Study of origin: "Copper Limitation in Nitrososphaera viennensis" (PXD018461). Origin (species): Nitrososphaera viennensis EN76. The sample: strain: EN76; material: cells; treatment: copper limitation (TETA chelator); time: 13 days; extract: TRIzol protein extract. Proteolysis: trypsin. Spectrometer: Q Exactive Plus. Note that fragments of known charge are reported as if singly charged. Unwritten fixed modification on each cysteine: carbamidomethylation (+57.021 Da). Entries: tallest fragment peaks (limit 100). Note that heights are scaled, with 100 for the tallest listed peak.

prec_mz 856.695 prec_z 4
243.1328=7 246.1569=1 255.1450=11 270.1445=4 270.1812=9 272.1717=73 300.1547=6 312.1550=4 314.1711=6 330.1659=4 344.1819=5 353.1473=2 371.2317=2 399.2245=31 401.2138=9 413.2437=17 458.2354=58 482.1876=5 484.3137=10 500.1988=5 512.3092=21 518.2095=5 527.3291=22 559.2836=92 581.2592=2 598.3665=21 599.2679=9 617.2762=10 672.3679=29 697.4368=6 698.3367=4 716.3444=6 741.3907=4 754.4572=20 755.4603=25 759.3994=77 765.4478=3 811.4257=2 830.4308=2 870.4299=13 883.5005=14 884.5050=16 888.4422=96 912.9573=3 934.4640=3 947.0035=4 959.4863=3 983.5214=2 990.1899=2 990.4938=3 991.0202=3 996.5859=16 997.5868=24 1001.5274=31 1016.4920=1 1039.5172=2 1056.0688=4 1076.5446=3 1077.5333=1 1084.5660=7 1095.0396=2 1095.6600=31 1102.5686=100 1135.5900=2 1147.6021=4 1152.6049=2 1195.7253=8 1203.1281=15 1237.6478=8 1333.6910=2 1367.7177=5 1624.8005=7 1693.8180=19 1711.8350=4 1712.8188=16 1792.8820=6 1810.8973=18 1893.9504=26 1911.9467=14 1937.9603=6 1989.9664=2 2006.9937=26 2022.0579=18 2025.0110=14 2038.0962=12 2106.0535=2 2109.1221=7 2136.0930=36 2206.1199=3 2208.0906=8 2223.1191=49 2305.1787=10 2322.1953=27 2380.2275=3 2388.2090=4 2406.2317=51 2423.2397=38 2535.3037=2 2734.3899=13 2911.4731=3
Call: VVAELPGVNKDDLRLSADENSVTIESLTGEPR 99%
Monoisotopic mass: 3422.7529 Da; Intensity explained: 65%; Backbone bonds with an ion: 18 of 31; Protein: Heat shock protein Hsp20 (hsp20-4, A0A060HNB5); Protein positions: 118-149; Measured neutral mass: 3422.751 Da
Peak assignments:
243.1328  internal EL
255.1450  y2-NH3
270.1812  b3
272.1717  y2
300.1547  internal VAE
312.1550  internal IES-H2O
314.1711  internal AEL
330.1659  internal IES
344.1819  internal TIE
371.2317  a4
399.2245  b4
401.2138  y3
458.2354  y4
484.3137  a5
512.3092  b5
559.2836  y5
672.3679  y6
741.3907  y7-H2O
759.3994  y7
765.4478  b8
870.4299  y8-H2O
888.4422  y8
947.0035  b18 2+
983.5214  y9-H2O
1001.5274  y9
1084.5660  y10-H2O
1102.5686  y10
1152.6049  b22-H2O 2+
1203.1281  b23-H2O 2+
1237.6478  b12
1333.6910  b13-NH3
2022.0579  b19
2136.0930  b20
2223.1191  b21
2305.1787  b22-NH3
2322.1953  b22
2406.2317  b23-NH3
2423.2397  b23
2734.3899  b26-H2O